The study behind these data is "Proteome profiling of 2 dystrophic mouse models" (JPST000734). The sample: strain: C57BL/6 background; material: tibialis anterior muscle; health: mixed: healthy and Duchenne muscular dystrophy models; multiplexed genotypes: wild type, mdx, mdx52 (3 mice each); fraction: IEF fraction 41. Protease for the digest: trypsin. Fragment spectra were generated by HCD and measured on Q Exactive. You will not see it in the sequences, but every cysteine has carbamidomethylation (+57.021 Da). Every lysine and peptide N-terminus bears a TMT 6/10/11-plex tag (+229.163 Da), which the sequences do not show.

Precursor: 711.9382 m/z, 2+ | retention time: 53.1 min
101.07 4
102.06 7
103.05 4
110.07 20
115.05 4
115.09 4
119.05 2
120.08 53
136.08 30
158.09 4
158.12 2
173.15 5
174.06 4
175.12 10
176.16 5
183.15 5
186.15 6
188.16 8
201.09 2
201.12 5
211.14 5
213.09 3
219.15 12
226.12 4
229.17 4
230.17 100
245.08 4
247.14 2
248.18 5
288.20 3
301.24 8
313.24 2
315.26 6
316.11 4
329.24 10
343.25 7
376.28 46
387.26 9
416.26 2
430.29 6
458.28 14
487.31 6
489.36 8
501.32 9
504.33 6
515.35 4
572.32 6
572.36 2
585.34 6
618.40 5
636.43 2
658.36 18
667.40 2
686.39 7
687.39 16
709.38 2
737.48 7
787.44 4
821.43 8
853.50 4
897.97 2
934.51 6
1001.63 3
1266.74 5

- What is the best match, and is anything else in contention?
  VEIDTFIK (prob. 99%)

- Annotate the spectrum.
  y1	376.28
y2	489.36
y3	636.43
y4	737.48
b1	329.24
b2	458.28
b4	686.39
b5	787.44
b6	934.51
a1	301.24
a2	430.29
imm. E	102.06
imm. F	120.08
tag ion	230.17

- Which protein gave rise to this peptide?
  Ubiquitin carboxyl-terminal hydrolase 20 (Usp20, Q8C6M1), residues 798 to 805.

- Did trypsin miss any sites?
  No.